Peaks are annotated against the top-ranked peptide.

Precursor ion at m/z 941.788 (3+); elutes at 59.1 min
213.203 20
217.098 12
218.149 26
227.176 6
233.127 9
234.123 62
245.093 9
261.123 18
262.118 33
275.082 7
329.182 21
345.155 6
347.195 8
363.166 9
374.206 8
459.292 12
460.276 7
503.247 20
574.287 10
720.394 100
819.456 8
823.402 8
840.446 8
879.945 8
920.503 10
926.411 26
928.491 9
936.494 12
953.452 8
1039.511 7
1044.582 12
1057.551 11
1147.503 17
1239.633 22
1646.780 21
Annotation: y(2)+ at 218.149, y(3)+ at 347.195, y(4)+ at 460.276, y(6)+ at 720.394, y(7)+ at 819.456, y(8)+ at 920.503, y(9)+ at 1057.551, y(15)++ at 823.402, y(16)++ at 879.945, y(17)++ at 936.494, b(2)+ at 262.118, b(3)+ at 363.166, y(3)-H2O+ at 329.182, b(2)-NH3+ at 245.093, b(3)-H2O+ at 345.155, a(2)+ at 234.123, int. LL at 227.176, int. PY-CO at 233.127, int. PY at 261.123, int. NC(cam) at 275.082, int. PYI at 374.206, int. PYIE at 503.247, int. PYIEA at 574.287
Suggested sequence: NFTNC(cam)DSLLIGDKC(cam)GAHTVPYIEAK [very high]
PTMs: carbamidomethylation on C5 and carbamidomethylation on C14; Formula: C122H191N33O40S2; Calculated mass: 2822.3368 Da; Intensity explained: 70%; Bond coverage: 12 of 24; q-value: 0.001; Neutral mass: 2822.342 Da; Order taken from the database: N1-F2, N4-L8, G11-A16, P20-Y21, A24-K25

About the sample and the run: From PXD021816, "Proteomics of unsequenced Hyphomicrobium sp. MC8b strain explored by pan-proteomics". The specimen is from Hyphomicrobium sp. MC8b. Experimental condition: strain: MC8b; material: cells; medium: mineral minimal medium; time: exponential phase; genome: PRJEB40967. Digestion enzyme: trypsin. Spectra from Q Exactive HF.